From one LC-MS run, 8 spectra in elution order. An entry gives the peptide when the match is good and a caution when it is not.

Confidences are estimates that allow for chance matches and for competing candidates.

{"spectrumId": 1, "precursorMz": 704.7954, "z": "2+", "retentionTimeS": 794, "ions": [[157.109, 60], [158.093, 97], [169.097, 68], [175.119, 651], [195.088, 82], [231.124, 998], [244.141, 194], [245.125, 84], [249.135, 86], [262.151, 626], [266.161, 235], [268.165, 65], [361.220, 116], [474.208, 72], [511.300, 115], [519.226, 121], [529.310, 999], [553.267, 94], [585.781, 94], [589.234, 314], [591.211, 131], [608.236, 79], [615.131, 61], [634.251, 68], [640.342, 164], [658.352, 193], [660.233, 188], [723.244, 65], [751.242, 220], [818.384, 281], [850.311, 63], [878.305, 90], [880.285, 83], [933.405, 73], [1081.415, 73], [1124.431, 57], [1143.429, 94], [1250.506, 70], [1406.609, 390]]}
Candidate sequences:
1. KHGEDC(cam)EPAVSR and an aluminium ion in place of three protons (+23.958 Da), position not fixed by the fragments: 0.90
Fragment matches:
  157.109 y1-H2O
  158.093 y1-NH3
  169.097 int(PA)
  175.119 y1
  195.088 int(HG)
  244.141 y2-H2O
  245.125 y2-NH3
  249.135 b2-NH3
  262.151 y2
  266.161 b2
  268.165 int(PAV)
  361.220 y3
  511.300 y5-H2O
  529.310 y5
  591.211 b5
  640.342 y6-H2O
  658.352 y6
  723.244 a6
  751.242 b6
  818.384 y7
  880.285 b7
  933.405 y8
  1143.429 y10

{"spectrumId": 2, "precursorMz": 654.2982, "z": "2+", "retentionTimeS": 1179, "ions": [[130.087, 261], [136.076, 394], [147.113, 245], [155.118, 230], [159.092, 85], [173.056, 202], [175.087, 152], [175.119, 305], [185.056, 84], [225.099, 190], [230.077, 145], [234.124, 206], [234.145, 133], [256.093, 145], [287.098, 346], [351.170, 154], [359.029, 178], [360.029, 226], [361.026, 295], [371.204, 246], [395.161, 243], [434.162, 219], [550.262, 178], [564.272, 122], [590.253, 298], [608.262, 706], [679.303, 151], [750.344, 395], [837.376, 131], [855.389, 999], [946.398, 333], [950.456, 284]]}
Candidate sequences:
1. DGGGASLAEYH(ox)SK: 0.50
2. none of these: 0.50
Fragment matches:
  130.087 y1-NH3
  136.076 imm Y
  147.113 y1
  173.056 b2
  230.077 b3
  234.145 y2
  287.098 b4
  550.262 y4
  679.303 y5
  750.344 y6
  950.456 y8

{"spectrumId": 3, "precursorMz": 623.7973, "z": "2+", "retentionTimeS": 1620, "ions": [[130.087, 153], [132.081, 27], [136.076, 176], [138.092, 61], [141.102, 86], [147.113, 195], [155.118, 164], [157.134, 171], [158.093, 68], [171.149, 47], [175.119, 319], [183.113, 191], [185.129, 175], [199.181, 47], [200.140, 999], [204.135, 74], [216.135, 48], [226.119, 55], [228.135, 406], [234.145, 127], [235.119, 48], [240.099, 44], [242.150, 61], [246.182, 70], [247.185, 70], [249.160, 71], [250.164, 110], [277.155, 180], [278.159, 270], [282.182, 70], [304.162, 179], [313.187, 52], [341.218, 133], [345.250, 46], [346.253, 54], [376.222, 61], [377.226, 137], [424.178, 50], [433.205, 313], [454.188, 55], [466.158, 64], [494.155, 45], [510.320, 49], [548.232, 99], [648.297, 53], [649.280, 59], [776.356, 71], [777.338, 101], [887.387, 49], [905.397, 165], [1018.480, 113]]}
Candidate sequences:
1. NLIEQTNEER with an M+1 precursor: 0.75
2. NLIEQTN(deam)EER: 0.10
3. none of these: 0.15
The 1 Da shift has two readings: isotope or deamidation.
Fragment matches (first sequence):
  158.093 y1-NH3
  175.119 y1
  200.140 a2
  228.135 b2
  304.162 y2
  341.218 b3
  433.205 y3
  648.297 y5
  776.356 y6
  887.387 y7-H2O
  905.397 y7
  1018.480 y8

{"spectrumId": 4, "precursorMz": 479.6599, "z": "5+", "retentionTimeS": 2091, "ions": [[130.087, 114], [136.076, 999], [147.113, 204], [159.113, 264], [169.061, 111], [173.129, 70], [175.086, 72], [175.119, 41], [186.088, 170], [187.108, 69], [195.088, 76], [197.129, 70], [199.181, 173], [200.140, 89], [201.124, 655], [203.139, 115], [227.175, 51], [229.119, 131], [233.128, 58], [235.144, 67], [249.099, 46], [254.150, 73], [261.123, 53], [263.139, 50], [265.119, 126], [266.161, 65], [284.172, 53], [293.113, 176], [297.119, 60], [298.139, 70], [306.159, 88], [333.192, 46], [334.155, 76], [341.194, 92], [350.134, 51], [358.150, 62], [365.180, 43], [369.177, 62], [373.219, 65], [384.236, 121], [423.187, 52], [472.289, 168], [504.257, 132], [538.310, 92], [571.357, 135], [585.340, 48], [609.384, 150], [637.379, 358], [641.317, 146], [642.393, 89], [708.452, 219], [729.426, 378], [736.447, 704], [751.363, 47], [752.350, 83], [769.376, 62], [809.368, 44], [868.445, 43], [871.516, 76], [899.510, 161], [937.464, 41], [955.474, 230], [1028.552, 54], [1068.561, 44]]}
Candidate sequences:
1. (cam)-GLRPGVVYEGQLISVQHYGHK: 0.70
2. none of these: 0.30
Fragment matches:
  130.087 y1-NH3
  136.076 imm Y
  147.113 y1
  159.113 int(SV-CO)
  173.129 int(IS-CO)
  186.088 int(GQ)
  187.108 int(SV)
  195.088 int(GH)
  199.181 int(LI-CO)
  200.140 a2
  201.124 int(IS)
  227.175 int(LI)
  235.144 int(VY-CO)
  254.150 int(PGV)
  263.139 int(VY)
  265.119 int(YE-CO)
  266.161 y2-H2O
  284.172 y2
  293.113 int(YE)
  341.194 y3
  350.134 int(YEG)
  358.150 int(HYG)
  384.236 b3
  504.257 y4
  538.310 b5
  609.384 a6
  637.379 b6
  641.317 y5
  708.452 a7
  736.447 b7
  752.350 y6-NH3
  769.376 y6
  868.445 y7
  871.516 a8
  899.510 b8
  937.464 y8-H2O
  955.474 y8
  1028.552 b9
  1068.561 y9

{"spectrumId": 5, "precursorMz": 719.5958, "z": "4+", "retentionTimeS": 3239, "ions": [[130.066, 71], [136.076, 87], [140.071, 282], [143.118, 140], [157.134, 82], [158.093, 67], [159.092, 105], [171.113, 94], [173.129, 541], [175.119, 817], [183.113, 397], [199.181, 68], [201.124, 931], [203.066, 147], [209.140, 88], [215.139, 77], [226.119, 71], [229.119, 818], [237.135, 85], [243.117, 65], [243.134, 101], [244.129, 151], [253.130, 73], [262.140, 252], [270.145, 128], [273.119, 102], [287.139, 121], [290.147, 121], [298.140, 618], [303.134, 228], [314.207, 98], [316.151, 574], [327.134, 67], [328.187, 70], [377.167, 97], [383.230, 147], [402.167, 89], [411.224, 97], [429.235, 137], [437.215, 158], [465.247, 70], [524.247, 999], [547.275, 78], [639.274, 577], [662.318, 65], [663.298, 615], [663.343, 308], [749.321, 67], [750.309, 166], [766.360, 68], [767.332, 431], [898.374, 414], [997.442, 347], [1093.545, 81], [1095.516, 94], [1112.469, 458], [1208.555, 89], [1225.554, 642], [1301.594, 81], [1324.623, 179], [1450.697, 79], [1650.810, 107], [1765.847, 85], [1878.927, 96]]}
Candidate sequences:
1. IDSLLEN(deam)DRQQTHVLDVMQDSFDR: 0.35
2. IDSLLENDRQQ(deam)THVLDVMQDSFDR: 0.20
3. IDSLLENDRQ(deam)QTHVLDVMQDSFDR: 0.20
4. IDSLLENDR(cit)QQTHVLDVMQDSFDR: 0.15
Positional isomers that this scan does not fully resolve.
Fragment matches (first sequence):
  158.093 y1-NH3
  175.119 y1
  201.124 a2
  203.066 int(DS)
  209.140 int(HV-CO)
  215.139 int(LE-CO)
  229.119 b2
  237.135 int(HV)
  243.134 int(LE)
  273.119 y2-NH3
  290.147 y2
  298.140 b3-H2O
  314.207 int(SLL)
  316.151 b3
  328.187 int(VLD)
  411.224 b4-H2O
  429.235 b4
  437.215 y3
  465.247 int(HVLD)
  524.247 y4
  639.274 y5
  749.321 y6-H2O
  750.309 y6-NH3
  767.332 y6
  898.374 y7
  997.442 y8
  1112.469 y9
  1225.554 y10
  1324.623 y11
  1650.810 b14
  1878.927 b16

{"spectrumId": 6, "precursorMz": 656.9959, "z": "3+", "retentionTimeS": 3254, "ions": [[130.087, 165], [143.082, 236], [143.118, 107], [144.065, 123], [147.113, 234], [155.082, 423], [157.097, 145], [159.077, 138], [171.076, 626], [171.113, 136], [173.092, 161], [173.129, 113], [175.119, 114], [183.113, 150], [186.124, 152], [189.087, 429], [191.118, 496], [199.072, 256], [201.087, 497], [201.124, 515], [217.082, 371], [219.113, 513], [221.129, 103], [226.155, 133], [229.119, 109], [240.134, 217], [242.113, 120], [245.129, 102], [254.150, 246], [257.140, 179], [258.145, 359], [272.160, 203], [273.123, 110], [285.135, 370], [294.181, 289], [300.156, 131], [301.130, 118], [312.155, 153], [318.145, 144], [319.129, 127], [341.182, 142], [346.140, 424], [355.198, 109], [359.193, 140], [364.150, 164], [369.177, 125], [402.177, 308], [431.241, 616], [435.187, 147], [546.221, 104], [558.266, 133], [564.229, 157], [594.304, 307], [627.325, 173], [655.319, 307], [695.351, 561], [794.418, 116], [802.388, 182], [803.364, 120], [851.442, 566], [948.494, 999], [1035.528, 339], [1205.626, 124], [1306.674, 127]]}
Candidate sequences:
1. N(deam)TFAEVTGLSPGVTYHFK: 0.98
Modifications: deamidation on N1
Monoisotopic mass: 1967.9629 Da
Bond coverage: 15 of 17
Fragment matches:
  130.087 y1-NH3
  143.118 int(GL-CO)
  147.113 y1
  155.082 int(PG)
  157.097 int(GV)
  159.077 int(TG)
  171.113 int(GL)
  173.092 int(AE-CO)
  173.129 int(VT-CO)
  183.113 int(VT-H2O)
  189.087 a2
  191.118 int(FA-CO)
  199.072 b2-H2O
  201.087 int(AE)
  201.124 int(VT)
  217.082 b2
  219.113 int(FA)
  229.119 int(EV)
  240.134 int(VTG-H2O)
  242.113 int(SPG)
  254.150 int(PGV)
  257.140 int(HF-CO)
  258.145 int(VTG)
  272.160 int(TGL)
  285.135 int(HF)
  294.181 y2
  300.156 int(AEV)
  301.130 int(YH)
  341.182 int(SPGV)
  346.140 b3-H2O
  355.198 int(GLSP)
  359.193 int(TGLS)
  364.150 b3
  402.177 int(TYH)
  431.241 y3
  435.187 b4
  546.221 b5-H2O
  564.229 b5
  594.304 y4
  655.319 int(PGVTYH)
  695.351 y5
  794.418 y6
  803.364 b8-H2O
  851.442 y7
  948.494 y8
  1035.528 y9
  1205.626 y11
  1306.674 y12

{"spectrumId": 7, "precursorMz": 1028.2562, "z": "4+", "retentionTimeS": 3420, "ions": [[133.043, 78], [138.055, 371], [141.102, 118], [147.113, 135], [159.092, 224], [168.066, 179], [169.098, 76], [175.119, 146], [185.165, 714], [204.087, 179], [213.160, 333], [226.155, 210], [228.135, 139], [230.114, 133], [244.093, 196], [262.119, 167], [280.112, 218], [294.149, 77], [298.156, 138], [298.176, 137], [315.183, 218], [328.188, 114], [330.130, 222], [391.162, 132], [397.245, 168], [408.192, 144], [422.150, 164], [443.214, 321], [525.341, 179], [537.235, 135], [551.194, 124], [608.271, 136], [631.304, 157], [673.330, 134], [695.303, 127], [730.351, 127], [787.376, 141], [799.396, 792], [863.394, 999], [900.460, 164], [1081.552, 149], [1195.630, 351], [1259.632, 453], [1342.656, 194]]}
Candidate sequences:
1. IVDDLGPKDQFNLVC(cam)FNEEATQWKPSLVPASAENM(ox)K with an M+3 precursor: 0.85
2. none of these: 0.15
Modifications: carbamidomethylation on C15 and oxidation on M35
Monoisotopic mass: 4105.9765 Da
Bond coverage: 13 of 35
Fragment matches:
  133.043 imm C(cam)
  141.102 int(PA-CO)
  147.113 y1
  159.092 imm W
  169.098 int(PA)
  185.165 a2
  213.160 b2
  226.155 int(PK)
  228.135 int(NL)
  230.114 int(TQ)
  244.093 int(DQ)
  262.119 int(FN)
  294.149 y2
  298.176 int(PSL)
  315.183 int(WK)
  328.188 b3
  330.130 int(VDD)
  391.162 y3-NH3
  397.245 int(PSLV)
  408.192 y3
  422.150 int(C(cam)FN)
  443.214 b4
  537.235 y4
  551.194 int(C(cam)FNE)
  608.271 y5
  631.304 y6-CH4SO
  695.303 y6
  730.351 int(PKDQFN)
  799.396 y8-CH4SO
  863.394 y8
  1081.552 b10
  1195.630 y12-CH4SO
  1259.632 y12
  1342.656 b12

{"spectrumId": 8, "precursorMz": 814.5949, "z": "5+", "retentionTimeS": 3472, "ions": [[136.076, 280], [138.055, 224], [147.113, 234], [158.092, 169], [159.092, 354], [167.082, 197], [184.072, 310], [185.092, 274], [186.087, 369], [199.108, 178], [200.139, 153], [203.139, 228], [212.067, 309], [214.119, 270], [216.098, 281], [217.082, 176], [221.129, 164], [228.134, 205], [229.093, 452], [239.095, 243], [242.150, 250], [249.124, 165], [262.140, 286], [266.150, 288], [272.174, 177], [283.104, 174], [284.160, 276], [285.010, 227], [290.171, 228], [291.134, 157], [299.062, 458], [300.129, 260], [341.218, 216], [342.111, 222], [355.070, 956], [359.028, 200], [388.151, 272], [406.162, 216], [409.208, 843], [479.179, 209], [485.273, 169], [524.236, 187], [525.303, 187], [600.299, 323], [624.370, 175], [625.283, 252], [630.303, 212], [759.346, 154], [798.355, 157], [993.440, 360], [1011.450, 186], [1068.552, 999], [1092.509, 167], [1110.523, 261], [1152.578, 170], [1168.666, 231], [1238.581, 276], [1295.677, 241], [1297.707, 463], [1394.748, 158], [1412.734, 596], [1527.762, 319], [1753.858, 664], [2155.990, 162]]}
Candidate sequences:
1. NNADVFHLAGLTFLTNANADDTPEN(deam)DEPC(cam)KEILRPR: 0.75
2. none of these: 0.25
Fragment matches:
  158.092 y1-NH3
  212.067 b2-NH3
  229.093 b2
  242.150 int(LAG)
  272.174 y2
  283.104 b3-NH3
  300.129 b3
  798.355 b7
  1152.578 b11
  1168.666 y9
  1297.707 y10
  1412.734 y11
  1527.762 y12
  1753.858 y14
  2155.990 y18

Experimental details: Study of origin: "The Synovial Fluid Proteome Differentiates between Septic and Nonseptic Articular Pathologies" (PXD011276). Taxonomy: Equus caballus. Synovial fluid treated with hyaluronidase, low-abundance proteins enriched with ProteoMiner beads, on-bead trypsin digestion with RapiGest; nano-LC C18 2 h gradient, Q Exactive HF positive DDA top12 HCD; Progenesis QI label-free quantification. Protease for the digest: trypsin.